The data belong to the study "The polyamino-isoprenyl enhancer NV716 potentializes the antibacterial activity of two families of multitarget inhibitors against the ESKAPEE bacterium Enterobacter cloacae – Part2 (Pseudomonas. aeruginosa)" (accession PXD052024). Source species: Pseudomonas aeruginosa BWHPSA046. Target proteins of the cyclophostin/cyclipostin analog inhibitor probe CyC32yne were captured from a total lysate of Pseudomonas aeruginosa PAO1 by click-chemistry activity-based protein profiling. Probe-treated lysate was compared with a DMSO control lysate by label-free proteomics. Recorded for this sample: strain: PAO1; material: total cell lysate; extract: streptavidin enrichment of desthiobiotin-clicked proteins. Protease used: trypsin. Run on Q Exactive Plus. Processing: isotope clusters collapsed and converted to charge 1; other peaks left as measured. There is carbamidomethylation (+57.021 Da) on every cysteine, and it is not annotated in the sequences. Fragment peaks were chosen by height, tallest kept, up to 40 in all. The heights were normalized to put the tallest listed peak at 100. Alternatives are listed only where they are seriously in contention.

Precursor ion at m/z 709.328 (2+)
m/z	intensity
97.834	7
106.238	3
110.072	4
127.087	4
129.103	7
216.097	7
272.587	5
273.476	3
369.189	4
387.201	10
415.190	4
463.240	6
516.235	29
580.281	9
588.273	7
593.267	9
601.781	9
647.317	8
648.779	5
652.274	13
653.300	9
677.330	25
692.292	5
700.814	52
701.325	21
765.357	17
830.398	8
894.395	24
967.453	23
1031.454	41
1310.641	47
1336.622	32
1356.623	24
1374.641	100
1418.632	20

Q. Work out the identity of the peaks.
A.
| m/z | ion |
|---|---|
| 110.072 | Imm-H |
| 216.097 | b2 |
| 369.189 | b3-H2O |
| 387.201 | b3 |
| 516.235 | y8²⁺ |
| 588.273 | y5-CH4SO |
| 593.267 | y9-NH3²⁺ |
| 601.781 | y9²⁺ |
| 652.274 | y5 |
| 653.300 | b5 |
| 677.330 | precursor-CH4SO²⁺ |
| 700.814 | precursor-NH3²⁺ |
| 765.357 | y6 |
| 830.398 | y7-CH4SO |
| 894.395 | y7 |
| 967.453 | y8-CH4SO |
| 1031.454 | y8 |

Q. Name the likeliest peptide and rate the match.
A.
* NTK(+43.01)HEISEM(+15.99)NR - 90%

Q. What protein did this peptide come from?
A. Keratin, type II cytoskeletal 5 (KRT5, P13647, Homo sapiens), residues 381 to 391.